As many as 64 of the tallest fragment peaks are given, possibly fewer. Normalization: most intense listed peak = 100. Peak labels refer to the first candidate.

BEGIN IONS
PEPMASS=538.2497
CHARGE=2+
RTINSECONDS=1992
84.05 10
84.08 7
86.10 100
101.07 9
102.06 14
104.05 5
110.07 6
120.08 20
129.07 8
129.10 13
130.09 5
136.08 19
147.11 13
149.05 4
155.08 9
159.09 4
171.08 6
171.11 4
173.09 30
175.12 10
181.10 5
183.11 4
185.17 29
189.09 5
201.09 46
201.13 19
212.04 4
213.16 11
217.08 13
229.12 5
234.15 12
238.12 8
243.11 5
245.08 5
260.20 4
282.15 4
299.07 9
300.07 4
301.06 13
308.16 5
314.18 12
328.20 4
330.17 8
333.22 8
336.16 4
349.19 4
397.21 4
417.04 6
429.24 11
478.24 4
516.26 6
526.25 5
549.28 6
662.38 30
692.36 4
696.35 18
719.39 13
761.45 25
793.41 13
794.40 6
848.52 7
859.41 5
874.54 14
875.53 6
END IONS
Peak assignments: {"y1": 147.11, "y3": 349.19, "y4": 478.24, "y5": 549.28, "y6": 696.35, "y7": 859.41, "b2": 217.08, "y1-H2O": 129.10, "y1-NH3": 130.09, "y2-NH3": 201.13, "a2": 189.09, "E-H2O immonium": 84.05, "K-NH3 immonium": 84.08, "E immonium": 102.06, "M immonium": 104.05, "F immonium": 120.08, "Y immonium": 136.08}
Candidate: TDYFAEMAK - leaning
Precursor neutral mass: 1074.485 Da

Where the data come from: The biological material was derived from Homo sapiens. Experimental condition: strain: HK-2; material: cells. The protease used was trypsin. Run on Q Exactive, fragmented with HCD.